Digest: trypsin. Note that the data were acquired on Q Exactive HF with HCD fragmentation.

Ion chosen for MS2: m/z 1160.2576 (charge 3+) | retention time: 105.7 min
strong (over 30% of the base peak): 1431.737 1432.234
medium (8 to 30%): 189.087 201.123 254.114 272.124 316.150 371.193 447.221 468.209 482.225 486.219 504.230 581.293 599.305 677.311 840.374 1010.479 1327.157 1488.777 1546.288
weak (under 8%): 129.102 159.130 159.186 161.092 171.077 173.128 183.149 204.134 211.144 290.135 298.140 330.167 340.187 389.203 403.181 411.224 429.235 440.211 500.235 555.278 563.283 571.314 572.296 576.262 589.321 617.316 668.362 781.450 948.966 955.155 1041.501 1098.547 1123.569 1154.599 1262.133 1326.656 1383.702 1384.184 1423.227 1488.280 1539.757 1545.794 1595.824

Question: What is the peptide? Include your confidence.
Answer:
1. TSTVDLPIESQLLWQLDREMLGLYTENEGK - 0.99

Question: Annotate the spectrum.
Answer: 204.13: y(2); 447.22: y(4); 576.26: y(5); 677.31: y(6); 840.37: y(7); 1010.48: y(9); 1123.57: y(10); 1539.76: y(13); 1041.50: y(17)²⁺; 1154.60: y(19)²⁺; 1262.13: y(21)²⁺; 1326.66: y(22)²⁺; 1431.74: y(24)²⁺; 1488.28: y(25)²⁺; 1545.79: y(26)²⁺; 189.09: b(2); 290.14: b(3); 389.20: b(4); 504.23: b(5); 617.32: b(6); 129.10: y(1)-H2O; 316.15: y(3)-NH3; 1423.23: y(24)-NH3²⁺; 171.08: b(2)-H2O; 272.12: b(3)-H2O; 371.19: b(4)-H2O; 486.22: b(5)-H2O; 599.31: b(6)-H2O; 161.09: a(2); 589.32: a(6); 173.13: internal-TV-CO; 183.15: internal-LP-CO; 201.12: internal-TV; 211.14: internal-LP; 330.17: internal-IES; 340.19: internal-PIE; 403.18: internal-STVD; 429.24: internal-TVDL; 555.28: internal-PIESQ; 668.36: internal-PIESQL; 1327.16: y(22)²⁺ iso1; 1432.23: y(24)²⁺ iso1; 1488.78: y(25)²⁺ iso1; 1546.29: y(26)²⁺ iso1

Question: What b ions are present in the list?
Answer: b2, b3, b4, b5 and b6.